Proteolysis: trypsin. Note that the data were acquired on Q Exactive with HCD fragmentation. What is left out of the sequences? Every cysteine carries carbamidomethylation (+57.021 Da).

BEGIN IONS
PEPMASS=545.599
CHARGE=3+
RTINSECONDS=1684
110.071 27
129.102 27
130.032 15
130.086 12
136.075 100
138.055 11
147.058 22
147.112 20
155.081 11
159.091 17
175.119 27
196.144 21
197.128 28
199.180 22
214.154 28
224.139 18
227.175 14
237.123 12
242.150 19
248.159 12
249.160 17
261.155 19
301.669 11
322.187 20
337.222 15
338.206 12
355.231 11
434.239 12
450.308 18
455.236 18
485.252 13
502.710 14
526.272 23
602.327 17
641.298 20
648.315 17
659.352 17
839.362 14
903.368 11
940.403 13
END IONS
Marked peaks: {"y1 +K": 147.112, "y3 +GG": 261.155, "y5 +GH": 455.236, "y6 +A": 526.272, "y7 +D": 641.298, "y9 +DM[+15.9949]": 903.368, "y10++ +T": 502.710, "b2 +QL": 242.150, "b3 +L": 355.231, "y1-H2O": 129.102, "y1-NH3": 130.086, "y9-CH4SO": 839.362, "b2-H2O": 224.139, "b3-H2O": 337.222, "b3-NH3": 338.206, "b4-H2O": 450.308, "a2": 214.154, "LL-CO internal": 199.180, "LL internal": 227.175, "imm. H": 110.071, "imm. Y": 136.075}
Best hit: QLLLYTDM[+15.9949]DAGHGGK
Confidence: high
Calculated monoisotopic mass: 1633.7770 Da | Share of listed intensity explained: 60% | Cleavages seen: 9 of 14 | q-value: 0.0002 | Residues the ladder does not order: Q1-L2, L4-Y5, D7-M8, G11-H12